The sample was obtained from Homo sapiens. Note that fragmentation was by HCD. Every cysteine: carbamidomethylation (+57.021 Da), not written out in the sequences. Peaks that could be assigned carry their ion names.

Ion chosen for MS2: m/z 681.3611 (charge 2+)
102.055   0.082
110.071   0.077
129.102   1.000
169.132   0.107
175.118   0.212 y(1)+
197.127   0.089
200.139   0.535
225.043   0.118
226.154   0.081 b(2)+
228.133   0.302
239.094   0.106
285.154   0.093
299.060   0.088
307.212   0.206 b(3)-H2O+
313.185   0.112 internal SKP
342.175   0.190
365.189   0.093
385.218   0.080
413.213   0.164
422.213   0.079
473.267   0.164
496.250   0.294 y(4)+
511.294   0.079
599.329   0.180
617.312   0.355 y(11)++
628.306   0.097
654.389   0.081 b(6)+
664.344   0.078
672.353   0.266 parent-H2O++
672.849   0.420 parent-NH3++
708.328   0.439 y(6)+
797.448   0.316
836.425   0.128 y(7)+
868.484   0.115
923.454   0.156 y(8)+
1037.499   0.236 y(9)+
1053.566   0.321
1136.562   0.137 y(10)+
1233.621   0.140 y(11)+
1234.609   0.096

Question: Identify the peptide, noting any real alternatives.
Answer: KPVNSKPDSAYR - 0.99